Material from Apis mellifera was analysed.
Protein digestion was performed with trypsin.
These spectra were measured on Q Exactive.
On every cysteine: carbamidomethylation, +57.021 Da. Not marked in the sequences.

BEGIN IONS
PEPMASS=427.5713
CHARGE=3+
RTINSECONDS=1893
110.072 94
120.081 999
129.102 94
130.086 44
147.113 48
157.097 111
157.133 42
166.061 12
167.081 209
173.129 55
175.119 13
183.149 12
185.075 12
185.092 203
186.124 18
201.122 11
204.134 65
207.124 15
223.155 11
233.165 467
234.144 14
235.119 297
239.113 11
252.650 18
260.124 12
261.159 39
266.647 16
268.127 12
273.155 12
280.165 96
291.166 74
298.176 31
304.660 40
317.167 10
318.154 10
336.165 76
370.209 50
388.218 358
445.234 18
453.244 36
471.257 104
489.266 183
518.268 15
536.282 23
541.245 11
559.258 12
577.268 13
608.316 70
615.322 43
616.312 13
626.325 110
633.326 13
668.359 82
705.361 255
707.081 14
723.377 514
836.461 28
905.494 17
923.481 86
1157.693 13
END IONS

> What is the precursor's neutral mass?
1279.692 Da, where the mass equals 3 times (m/z − 1.00728).

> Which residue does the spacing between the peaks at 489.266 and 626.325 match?
Gap 137.059: histidine (H), residue mass 137.059.

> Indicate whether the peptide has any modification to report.
No.

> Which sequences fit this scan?
FLPSLPHTPSGK (0.99)

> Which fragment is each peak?
147.11 y1; 204.13 y2; 291.17 y3; 388.22 y4; 489.27 y5; 626.33 y6; 723.38 y7; 836.46 y8; 261.16 b2; 129.10 y1-H2O; 130.09 y1-NH3; 186.12 y2-H2O; 273.16 y3-H2O; 370.21 y4-H2O; 471.26 y5-H2O; 608.32 y6-H2O; 304.66 y6-H2O²⁺; 705.36 y7-H2O; 453.24 y9-H2O²⁺; 233.17 a2; 157.10 internal PS-CO; 167.08 internal PS-H2O; 173.13 internal SL-CO; 185.09 internal PS; 201.12 internal SL; 207.12 internal PH-CO; 235.12 internal PH; 239.11 internal HT; 280.17 internal LPS-H2O; 298.18 internal LPS; 318.15 internal PHT-H2O; 336.17 internal PHT; 577.27 internal PHTPSG; 110.07 imm. H; 120.08 imm. F

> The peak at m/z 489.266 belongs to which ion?
Peak m/z 489.266 -> y5: the last 5 residues (TPSGK), charge 1+.